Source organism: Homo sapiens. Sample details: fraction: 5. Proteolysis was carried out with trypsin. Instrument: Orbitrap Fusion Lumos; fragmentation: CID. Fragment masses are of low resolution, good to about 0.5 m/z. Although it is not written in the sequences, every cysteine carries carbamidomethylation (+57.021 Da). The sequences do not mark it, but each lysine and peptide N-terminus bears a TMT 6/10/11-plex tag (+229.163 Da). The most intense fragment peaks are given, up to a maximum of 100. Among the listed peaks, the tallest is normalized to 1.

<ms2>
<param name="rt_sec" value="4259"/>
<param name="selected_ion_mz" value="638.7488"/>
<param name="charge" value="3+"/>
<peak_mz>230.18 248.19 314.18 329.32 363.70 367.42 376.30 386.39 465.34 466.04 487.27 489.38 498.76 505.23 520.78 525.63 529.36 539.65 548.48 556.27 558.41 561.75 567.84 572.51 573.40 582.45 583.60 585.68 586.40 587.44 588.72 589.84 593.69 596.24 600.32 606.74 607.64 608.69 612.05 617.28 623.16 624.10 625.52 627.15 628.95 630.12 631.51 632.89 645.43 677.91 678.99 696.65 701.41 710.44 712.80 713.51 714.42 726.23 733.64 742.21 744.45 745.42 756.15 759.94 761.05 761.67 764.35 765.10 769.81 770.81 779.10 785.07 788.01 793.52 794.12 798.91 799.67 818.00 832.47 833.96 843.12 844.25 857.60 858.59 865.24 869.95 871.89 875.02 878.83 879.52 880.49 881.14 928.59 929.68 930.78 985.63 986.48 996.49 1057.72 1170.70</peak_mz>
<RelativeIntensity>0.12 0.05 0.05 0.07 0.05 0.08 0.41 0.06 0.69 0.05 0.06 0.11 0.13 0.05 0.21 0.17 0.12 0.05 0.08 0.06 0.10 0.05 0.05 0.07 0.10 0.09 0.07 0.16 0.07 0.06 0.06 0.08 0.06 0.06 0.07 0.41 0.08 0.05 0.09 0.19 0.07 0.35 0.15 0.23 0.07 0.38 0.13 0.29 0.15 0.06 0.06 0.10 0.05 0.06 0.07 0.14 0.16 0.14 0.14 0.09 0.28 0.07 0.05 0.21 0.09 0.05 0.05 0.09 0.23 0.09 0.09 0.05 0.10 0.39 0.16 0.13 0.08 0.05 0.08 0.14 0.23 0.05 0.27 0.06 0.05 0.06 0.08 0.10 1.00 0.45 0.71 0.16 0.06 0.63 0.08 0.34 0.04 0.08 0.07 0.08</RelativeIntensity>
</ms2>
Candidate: VGTASVLQPVKK
Estimated probability: 99%
Mods: only the fixed ones | Calculated monoisotopic mass: 1913.2282 Da | Intensity explained: 33% | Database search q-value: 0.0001 | Protein match: Transcriptional regulator QRICH1 (QRICH1, Q2TAL8) | Taxon: Homo sapiens | Order taken from the database: P9-V10
Assignments: 465.34 y4²⁺; 929.68 y4; 376.30 y1; 793.52 y11²⁺; 985.63 b8; 632.89 precursor-H2O³⁺; 744.45 b6; 857.60 b7; 714.42 y9²⁺; 645.43 b5; 733.64 y2; 529.36 y5²⁺ or y11³⁺; 558.41 b4; 765.10 y10²⁺; 582.45 b10-H2O²⁺; 930.78 y4 M+1; 367.42 y2²⁺; 745.42 b6 M+1; 329.32 b1; 1057.72 y5; 858.59 b7 M+1; 386.39 b2; 678.99 y8²⁺; 487.27 b3; 986.48 b8 M+1